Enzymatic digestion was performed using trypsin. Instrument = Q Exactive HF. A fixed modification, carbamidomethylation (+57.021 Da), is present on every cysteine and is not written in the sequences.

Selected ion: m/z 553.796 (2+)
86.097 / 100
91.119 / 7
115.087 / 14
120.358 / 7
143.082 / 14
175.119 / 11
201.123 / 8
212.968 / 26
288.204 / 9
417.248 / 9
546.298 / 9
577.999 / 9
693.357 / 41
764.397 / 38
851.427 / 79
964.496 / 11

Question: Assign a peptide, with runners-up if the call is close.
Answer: {"AALSAFEELR": "very high"}

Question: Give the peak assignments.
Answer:
175.119 → y1
288.204 → y2
417.248 → y3
693.357 → y5
764.397 → y6
851.427 → y7
143.082 → b2
115.087 → a2
201.123 → int(LS)
86.097 → Imm-L/I

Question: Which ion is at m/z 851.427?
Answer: The peak at m/z 851.427 comes from y7, that is, the last 7 residues (SAFEELR), charge 1+.

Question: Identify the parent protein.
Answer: Serine--tRNA ligase (serS, A0AAD3X2E1, Microbacterium maritypicum), residues 40 to 49.

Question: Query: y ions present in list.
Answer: y1, y2, y3, y5, y6 and y7.

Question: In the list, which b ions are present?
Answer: b2.